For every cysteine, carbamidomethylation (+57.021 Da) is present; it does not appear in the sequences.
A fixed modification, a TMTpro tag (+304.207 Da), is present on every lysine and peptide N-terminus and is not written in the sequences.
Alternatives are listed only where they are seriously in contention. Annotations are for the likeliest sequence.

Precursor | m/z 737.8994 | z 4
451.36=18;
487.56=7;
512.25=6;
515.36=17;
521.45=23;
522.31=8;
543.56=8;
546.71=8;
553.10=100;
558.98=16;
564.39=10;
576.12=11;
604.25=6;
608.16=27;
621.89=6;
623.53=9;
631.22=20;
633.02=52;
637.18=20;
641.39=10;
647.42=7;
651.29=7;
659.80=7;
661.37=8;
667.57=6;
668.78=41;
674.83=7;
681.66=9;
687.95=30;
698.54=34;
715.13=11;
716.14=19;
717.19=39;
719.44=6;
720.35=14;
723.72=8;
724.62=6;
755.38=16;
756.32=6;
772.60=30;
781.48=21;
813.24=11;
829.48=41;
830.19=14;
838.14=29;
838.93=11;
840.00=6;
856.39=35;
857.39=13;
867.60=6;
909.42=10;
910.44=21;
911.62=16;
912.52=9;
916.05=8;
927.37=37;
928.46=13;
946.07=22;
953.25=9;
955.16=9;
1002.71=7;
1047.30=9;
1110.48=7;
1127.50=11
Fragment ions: y3 (512.25) | b2-NH3 (515.36) | y9²⁺ (564.39) | b5²⁺ (576.12) | b6²⁺ (633.02) | y4 (641.39) | b3 (661.37) | b7²⁺ (681.66) | y5 (755.38) | y5+i (756.32) | b9²⁺ (781.48) | b10²⁺ (838.14) | y6 (856.39) | y6+i (857.39) | y7-H2O (909.42) | y7-NH3 (910.44) | y7 (927.37) | y7+i (928.46) | b12²⁺ (955.16) | b13-H2O²⁺ (1002.71) | b14²⁺ (1047.30) | y9-NH3 (1110.48) | y9 (1127.50)
Candidates, best first:
#1 QVEGKNPVTIFSLATNEM(+15.99)W(+3.99)R (fairly confident)
Formula: C118[13C]14H212N30[15N]4O39S
Mass error: -1.3 ppm
Explained intensity: 34%
Species: Homo sapiens
Measured neutral mass: 2947.568 Da
Order not fixed by the main ion series: Q1-E3, G4-K5, V8-T9, M18-R20

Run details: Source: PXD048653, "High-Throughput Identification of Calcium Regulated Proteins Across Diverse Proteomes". Organism(s): Homo sapiens. Conditions of this sample: strain: HEK293T; material: cell lysate, soluble fraction after heating; treatment: thermal gradient 42-62 °C (PISA); fraction: 3. Enzyme used for proteolysis: trypsin. MS2 spectra: CID, acquired on Orbitrap Eclipse. Expect fragment mass errors of up to 0.5 m/z.